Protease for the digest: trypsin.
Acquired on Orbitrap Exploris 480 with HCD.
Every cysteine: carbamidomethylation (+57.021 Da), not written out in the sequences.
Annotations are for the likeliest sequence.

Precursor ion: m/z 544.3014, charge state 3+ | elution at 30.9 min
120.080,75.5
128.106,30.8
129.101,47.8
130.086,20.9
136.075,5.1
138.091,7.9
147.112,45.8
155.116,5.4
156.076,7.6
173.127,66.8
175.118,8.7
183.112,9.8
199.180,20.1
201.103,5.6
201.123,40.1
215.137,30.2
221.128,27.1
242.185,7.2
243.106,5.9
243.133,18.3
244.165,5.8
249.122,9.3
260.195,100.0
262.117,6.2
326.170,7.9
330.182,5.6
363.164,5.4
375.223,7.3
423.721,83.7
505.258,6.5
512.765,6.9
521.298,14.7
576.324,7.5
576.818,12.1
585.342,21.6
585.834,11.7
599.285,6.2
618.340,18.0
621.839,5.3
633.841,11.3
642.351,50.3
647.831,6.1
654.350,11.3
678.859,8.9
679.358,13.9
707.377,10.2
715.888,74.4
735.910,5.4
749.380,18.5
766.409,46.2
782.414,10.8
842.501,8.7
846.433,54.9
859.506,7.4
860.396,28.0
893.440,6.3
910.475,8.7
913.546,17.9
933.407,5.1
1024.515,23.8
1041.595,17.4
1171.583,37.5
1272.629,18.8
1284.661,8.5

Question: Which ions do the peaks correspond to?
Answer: 147.11 y1 +K, 260.20 y2 +I, 375.22 y3 +D, 842.50 y7, 913.55 y8 +A, 1041.60 y9 +Q, 521.30 y9^2+, 585.34 y10^2+ +Q, 642.35 y11^2+ +N, 715.89 y12^2+ +F, 766.41 y13^2+ +T, 201.12 b2 +VT, 129.10 y1-H2O, 130.09 y1-NH3, 242.19 y2-H2O, 576.32 y10-H2O^2+, 576.82 y10-NH3^2+, 633.84 y11-NH3^2+, 707.38 y12-NH3^2+, 183.11 b2-H2O, 330.18 b3-H2O, 173.13 a2, 221.13 int(TF-CO), 243.11 int(NQ), 249.12 int(TF), 262.12 int(FN), 326.17 int(PID), 363.16 int(TFN), 120.08 imm. F

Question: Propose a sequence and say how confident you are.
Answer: VTFNQQATRPIDIK
How sure: 99%

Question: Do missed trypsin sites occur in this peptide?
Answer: Zero missed sites.

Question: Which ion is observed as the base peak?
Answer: Ion y2 is the peak at m/z 260.195: the last 2 residues (IK), charge 1+.

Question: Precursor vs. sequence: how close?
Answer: That is an error of -0.9 ppm, since the calculated m/z is 544.3019.

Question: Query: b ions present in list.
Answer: b2.